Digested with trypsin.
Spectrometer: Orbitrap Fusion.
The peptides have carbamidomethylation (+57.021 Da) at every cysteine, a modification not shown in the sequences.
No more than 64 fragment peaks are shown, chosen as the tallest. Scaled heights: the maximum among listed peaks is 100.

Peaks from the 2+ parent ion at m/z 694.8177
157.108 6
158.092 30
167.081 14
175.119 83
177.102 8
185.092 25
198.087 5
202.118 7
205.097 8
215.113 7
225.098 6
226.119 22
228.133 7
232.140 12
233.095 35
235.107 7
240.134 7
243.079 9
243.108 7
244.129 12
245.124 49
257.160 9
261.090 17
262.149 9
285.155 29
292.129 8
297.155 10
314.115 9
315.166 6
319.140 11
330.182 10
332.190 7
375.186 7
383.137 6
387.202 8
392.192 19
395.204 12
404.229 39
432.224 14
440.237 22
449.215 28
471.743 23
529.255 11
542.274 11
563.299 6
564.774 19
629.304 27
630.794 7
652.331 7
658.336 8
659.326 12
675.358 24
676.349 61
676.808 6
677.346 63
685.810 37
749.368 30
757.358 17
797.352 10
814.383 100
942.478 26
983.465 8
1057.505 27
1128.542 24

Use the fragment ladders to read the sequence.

In neutral form, the 2+ precursor at m/z 694.8177 has a mass of 1387.621 Da.

We read the y series from the C-terminus, starting from water plus a proton (19.018):
y1 175.119: +156.101 = R
y2 232.140: +57.021 = G
y3 395.204: +163.064 = Y
y4 542.274: +147.070 = F
y5 629.304: +87.030 = S
y6 757.358: +128.054 = Q
y7 814.383: +57.025 = G
y8 942.478: +128.095 = K
y9 1057.505: +115.027 = D
y10 1128.542: +71.037 = A
What remains between the final y ion and the whole peptide (MH+)? 260.09 = a gap that may be E + M (this step gives no order)

The steps fix <gap 260.09>ADKGQSFYGR, where a mass stands for residues that they leave open.

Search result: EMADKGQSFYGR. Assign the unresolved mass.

260.09: EM, 260.083 by calculation
The whole peptide comes to 1387.619 Da, against 1387.621 measured.

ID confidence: firm, 99%
Fragment ions:
157.108  y1-18
158.092  y1-17
175.119  y1
215.113  y2-17
232.140  y2
233.095  a2
235.107  internal SF
243.079  b2-18
244.129  internal DK
261.090  b2
314.115  b3-18
315.166  internal ADK
395.204  y3
471.743  y8(2+)
529.255  y9(2+)
542.274  y4
564.774  y10(2+)
629.304  y5
685.810  prec-18(2+)
757.358  y6
797.352  y7-17
814.383  y7
942.478  y8
1057.505  y9
1128.542  y10